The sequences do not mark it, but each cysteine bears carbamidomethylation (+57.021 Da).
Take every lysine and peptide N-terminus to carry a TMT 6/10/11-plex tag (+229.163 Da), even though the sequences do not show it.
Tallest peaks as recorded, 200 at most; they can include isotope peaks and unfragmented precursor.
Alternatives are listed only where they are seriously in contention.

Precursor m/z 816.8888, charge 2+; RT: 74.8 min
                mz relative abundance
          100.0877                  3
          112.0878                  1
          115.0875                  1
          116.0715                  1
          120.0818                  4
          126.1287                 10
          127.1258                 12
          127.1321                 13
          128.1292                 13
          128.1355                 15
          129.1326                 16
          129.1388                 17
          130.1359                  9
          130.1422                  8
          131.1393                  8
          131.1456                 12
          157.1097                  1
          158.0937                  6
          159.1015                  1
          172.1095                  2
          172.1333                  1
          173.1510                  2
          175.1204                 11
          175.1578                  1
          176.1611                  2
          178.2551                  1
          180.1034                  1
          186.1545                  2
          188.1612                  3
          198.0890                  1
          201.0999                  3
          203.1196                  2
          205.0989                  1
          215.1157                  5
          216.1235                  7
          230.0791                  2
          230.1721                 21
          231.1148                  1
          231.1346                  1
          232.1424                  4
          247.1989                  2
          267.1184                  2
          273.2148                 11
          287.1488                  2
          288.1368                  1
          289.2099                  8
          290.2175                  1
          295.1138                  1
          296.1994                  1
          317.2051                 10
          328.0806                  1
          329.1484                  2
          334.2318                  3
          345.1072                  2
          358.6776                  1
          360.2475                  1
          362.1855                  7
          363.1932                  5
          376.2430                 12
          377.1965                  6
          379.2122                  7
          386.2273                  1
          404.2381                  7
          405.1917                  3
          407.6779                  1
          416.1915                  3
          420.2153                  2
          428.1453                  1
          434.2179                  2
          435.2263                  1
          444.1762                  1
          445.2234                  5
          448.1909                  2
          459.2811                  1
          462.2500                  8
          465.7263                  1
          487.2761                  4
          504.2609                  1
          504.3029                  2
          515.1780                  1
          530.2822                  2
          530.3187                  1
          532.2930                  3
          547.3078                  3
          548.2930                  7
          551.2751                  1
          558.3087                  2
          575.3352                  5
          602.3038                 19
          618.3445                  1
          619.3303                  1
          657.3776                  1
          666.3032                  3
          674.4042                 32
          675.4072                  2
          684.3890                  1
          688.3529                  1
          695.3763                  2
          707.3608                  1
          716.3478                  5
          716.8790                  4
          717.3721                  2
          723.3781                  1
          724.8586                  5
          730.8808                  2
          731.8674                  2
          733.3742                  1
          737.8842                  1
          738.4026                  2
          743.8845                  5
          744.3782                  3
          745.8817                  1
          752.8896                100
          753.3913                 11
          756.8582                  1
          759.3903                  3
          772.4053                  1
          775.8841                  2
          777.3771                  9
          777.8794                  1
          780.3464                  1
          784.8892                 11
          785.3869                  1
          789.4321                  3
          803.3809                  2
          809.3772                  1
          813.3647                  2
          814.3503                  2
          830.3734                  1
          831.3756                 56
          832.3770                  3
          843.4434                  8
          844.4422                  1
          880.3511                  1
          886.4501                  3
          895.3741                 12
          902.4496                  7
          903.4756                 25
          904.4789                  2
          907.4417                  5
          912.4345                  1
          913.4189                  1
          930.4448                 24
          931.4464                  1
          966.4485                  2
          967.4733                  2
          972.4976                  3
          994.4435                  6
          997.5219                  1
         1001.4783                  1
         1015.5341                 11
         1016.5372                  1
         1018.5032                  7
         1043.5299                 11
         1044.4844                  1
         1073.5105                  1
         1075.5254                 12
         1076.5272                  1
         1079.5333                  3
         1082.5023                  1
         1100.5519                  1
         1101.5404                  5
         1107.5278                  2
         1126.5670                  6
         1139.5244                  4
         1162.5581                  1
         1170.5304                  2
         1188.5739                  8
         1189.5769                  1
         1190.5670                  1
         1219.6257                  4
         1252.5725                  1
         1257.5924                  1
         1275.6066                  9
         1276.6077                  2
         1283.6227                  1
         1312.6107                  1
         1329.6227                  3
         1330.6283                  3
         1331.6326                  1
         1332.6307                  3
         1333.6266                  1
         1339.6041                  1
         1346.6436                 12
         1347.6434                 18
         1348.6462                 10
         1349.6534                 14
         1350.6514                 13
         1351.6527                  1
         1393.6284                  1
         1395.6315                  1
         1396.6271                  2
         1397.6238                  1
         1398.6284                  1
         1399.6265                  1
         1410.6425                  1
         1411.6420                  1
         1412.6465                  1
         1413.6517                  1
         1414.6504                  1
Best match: SSM(+15.99)DNDVIM(+15.99)FGR (0.90)
Molecular formula: C64[13C]4H110N17[15N]O24S2 | Error: +8.8 ppm | Explained intensity: 50% | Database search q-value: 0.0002 | Species: Desulfitobacterium hafniense | Order not shown by the fragments: none
Assigned peaks: immonium R-NH3 = 112.0878 | immonium F = 120.0818 | tag reporter = 126.1287 | tag reporter = 127.1258 | tag reporter = 127.1321 | tag reporter = 128.1292 | tag reporter = 128.1355 | tag reporter = 129.1326 | tag reporter = 129.1388 | tag reporter = 130.1359 | tag reporter = 130.1422 | tag reporter = 131.1393 | tag reporter = 131.1456 | y1-H2O = 157.1097 | y1-NH3 = 158.0937 | y1 = 175.1204 | y2-NH3 = 215.1157 | cleaved tag = 230.1721 | y2 = 232.1424 | a1 = 289.2099 | b1 = 317.2051 | y3-NH3 = 362.1855 | a2 = 376.2430 | y3 = 379.2122 | b2-H2O = 386.2273 | b2 = 404.2381 | y4-CH4SO = 462.2500 | b3-CH4SO = 487.2761 | b3 = 551.2751 | y5-CH4SO = 575.3352 | b4-CH4SO = 602.3038 | b4 = 666.3032 | y6-CH4SO = 674.4042 | y6-CH4SO isotope = 675.4072 | b5-CH4SO = 716.3478 | y6 = 738.4026 | b5 = 780.3464 | p-CH4SO++ = 784.8892 | p-CH4SO++ isotope = 785.3869 | y7-CH4SO = 789.4321 | b6-CH4SO = 831.3756 | b6-CH4SO isotope = 832.3770 | b6 = 895.3741 | y8-CH4SO = 903.4756 | y8-CH4SO isotope = 904.4789 | b7-CH4SO = 930.4448 | b7-CH4SO isotope = 931.4464 | a7 = 966.4485 | y8 = 967.4733 | b7 = 994.4435 | y9-CH4SO = 1018.5032 | b8-CH4SO = 1043.5299 | a8 = 1079.5333 | y9 = 1082.5023 | b8 = 1107.5278 | b9-CH4SO = 1190.5670 | y11-CH4SO = 1252.5725

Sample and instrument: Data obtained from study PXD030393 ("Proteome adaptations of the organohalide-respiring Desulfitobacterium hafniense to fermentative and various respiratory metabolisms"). The sample was prepared from Desulfitobacterium hafniense DCB-2. Experimental condition: strain: DCB-2; material: cells; extract: OFF-Gel peptide fraction; fraction: 01. The proteins had been digested by trypsin. Precursors were fragmented using HCD; instrument: Orbitrap Fusion Lumos.